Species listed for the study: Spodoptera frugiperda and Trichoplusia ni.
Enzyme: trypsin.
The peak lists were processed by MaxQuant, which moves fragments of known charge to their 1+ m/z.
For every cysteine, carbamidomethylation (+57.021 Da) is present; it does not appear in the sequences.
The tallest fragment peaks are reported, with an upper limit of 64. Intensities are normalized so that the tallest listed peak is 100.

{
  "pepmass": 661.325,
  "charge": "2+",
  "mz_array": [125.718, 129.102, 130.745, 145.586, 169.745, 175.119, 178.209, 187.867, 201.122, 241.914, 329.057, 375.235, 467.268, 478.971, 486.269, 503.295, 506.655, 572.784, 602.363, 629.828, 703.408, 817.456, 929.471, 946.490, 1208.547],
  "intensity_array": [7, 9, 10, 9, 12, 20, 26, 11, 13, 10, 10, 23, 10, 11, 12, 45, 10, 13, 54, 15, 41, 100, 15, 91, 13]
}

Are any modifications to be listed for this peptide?
Yes, specifically oxidation on M3.

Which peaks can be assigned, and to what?
y1 (175.119); a2 (201.122); y3 (375.235); y4-NH3 (486.269); y4 (503.295); y5 (602.363); y6 (703.408); y7 (817.456); y8-NH3 (929.471); y8 (946.490); y10 (1208.547)

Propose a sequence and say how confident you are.
IDM(ox)ENTVQSLR - 0.99

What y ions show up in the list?
y1, y3, y4, y5, y6, y7, y8 and y10.